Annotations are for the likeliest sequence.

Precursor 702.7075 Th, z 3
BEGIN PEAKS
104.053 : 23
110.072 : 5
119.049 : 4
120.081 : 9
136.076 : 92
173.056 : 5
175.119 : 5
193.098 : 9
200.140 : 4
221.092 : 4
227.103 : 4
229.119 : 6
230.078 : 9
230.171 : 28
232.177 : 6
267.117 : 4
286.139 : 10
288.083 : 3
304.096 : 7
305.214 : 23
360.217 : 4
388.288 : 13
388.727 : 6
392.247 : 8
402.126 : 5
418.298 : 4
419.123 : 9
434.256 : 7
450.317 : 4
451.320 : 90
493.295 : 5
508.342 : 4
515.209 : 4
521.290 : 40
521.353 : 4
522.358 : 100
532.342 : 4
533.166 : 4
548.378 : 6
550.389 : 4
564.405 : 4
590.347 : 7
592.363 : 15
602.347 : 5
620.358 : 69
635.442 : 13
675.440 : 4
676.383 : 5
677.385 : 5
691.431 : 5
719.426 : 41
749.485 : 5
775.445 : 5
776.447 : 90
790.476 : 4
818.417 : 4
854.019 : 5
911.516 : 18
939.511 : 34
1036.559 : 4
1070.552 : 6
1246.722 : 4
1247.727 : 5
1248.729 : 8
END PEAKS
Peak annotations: 451.320 y1, 522.358 y2, 635.442 y3, 749.485 y4, 1036.559 y7, 392.247 b1, 521.290 b2, 620.358 b3, 719.426 b4, 776.447 b5, 939.511 b6, 1070.552 b7, 602.347 b3-H2O, 493.295 a2, 592.363 a3, 691.431 a4, 911.516 a6, 173.056 int GD, 193.098 int GY-CO, 221.092 int GY, 229.119 int EV, 230.078 int DN, 288.083 int GDD, 304.096 int MGD, 402.126 int GDDN, 419.123 int MGDD, 104.053 imm. M, 136.076 imm. Y, 305.214 tag ion
Match: [TMTpro]-SEVVGYMGDDNLAK[TMTpro] (almost certain, 99%)
Modifications: a TMTpro tag on the N-terminus and a TMTpro tag on K14 | Molecular formula: C79[13C]14H150N18[15N]4O30S | Calculated monoisotopic mass: 2105.0960 Da | Precursor mass error: +2.2 ppm | Share of listed intensity explained: 78% | Cleavages seen: 11 of 13

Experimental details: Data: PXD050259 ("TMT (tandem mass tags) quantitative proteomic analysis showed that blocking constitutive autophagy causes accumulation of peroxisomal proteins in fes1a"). The material is from Arabidopsis thaliana. Sample details: material: seedlings; medium: MS solid medium. Protease: trypsin. The fragmentation method was HCD, and the measurements were made on Q Exactive HF.